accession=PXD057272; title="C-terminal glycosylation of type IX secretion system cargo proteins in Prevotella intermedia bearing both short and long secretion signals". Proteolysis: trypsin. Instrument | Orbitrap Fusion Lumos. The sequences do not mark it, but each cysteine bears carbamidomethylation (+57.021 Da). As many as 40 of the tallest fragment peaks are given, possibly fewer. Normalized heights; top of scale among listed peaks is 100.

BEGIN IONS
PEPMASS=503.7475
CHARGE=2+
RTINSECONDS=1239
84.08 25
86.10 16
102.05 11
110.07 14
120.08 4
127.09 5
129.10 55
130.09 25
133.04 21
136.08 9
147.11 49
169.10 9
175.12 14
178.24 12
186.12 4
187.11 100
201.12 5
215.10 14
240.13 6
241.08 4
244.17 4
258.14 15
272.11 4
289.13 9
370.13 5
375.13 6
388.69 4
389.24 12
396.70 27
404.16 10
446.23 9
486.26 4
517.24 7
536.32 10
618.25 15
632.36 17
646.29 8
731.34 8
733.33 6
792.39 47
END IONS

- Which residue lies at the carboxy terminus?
  Lysine [K].

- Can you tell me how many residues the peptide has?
  8 residues.

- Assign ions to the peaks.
  147.11 (y1 +K), 389.24 (y3 +IE), 632.36 (y5 +KD), 792.39 (y6 +C), 396.70 (y6^2), 446.23 (y7^2 +V), 215.10 (b2 +DV), 375.13 (b3 +C), 618.25 (b5 +KD), 731.34 (b6 +I), 129.10 (y1-18), 130.09 (y1-17), 258.14 (y2-18), 486.26 (y4-18), 187.11 (a2), 289.13 (internal CK), 404.16 (internal CKD), 517.24 (internal CKDI), 84.08 (imm(K-17)), 86.10 (imm(L/I)), 102.05 (imm(E)), 133.04 (imm(C(cam)))

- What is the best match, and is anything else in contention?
  DVCKDIEK - 99%

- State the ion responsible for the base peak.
  Ion a2 is the peak at m/z 187.11: the first 2 residues (DV), charge 1+, minus CO.

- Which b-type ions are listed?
  b2, b3, b5 and b6.